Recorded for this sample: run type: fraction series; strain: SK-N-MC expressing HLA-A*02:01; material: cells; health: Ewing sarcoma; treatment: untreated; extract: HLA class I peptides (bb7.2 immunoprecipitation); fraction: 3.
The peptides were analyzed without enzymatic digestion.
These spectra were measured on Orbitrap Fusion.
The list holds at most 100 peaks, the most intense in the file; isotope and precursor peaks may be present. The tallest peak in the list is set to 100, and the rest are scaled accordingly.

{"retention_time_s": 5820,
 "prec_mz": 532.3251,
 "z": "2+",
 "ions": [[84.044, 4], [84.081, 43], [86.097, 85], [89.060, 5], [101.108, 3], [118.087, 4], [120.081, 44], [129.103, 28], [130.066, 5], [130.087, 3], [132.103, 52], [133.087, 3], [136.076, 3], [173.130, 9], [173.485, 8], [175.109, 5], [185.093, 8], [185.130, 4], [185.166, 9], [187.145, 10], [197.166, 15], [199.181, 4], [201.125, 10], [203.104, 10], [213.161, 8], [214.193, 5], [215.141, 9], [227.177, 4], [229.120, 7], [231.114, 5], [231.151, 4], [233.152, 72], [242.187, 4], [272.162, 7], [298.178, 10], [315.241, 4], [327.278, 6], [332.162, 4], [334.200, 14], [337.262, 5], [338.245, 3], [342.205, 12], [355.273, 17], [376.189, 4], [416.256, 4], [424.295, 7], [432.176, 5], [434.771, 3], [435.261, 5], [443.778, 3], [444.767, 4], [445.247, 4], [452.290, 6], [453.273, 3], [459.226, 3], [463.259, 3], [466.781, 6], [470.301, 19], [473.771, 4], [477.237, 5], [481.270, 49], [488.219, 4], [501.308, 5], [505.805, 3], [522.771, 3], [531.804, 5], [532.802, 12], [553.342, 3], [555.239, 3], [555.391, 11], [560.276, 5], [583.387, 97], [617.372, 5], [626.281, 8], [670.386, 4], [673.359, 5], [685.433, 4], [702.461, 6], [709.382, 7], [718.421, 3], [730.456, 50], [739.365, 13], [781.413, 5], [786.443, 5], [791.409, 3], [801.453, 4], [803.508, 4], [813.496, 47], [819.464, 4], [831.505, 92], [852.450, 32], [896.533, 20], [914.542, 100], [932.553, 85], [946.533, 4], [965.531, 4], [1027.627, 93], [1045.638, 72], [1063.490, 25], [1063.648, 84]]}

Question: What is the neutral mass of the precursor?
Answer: Using (m/z − 1.00728) × 2, the mass is 1062.636 Da.

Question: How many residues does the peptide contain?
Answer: Residue count: 9.

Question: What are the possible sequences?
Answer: KIIDIFTTL (prob. 0.99)

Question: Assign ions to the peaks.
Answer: 132.103 y1+, 233.152 y2+, 334.200 y3+, 481.270 y4+, 709.382 y6+, 242.187 b2+, 355.273 b3+, 470.301 b4+, 583.387 b5+, 730.456 b6+, 831.505 b7+, 416.256 b7++, 932.553 b8+, 466.781 b8++, 215.141 y2-H2O+, 463.259 y4-H2O+, 337.262 b3-H2O+, 338.245 b3-NH3+, 452.290 b4-H2O+, 453.273 b4-NH3+, 813.496 b7-H2O+, 914.542 b8-H2O+, 101.108 a1+, 214.193 a2+, 327.278 a3+, 555.391 a5+, 702.461 a6+, 803.508 a7+, 1063.648 precursor+, 175.109 int TT-CO, 185.093 int TT-H2O, 199.181 int II-CO, 201.125 int ID-CO, 203.104 int TT, 227.177 int II, 229.120 int ID, 342.205 int IID, 376.189 int DIF, 477.237 int DIFT, 84.081 immonium K-NH3, 86.097 immonium L/I, 120.081 immonium F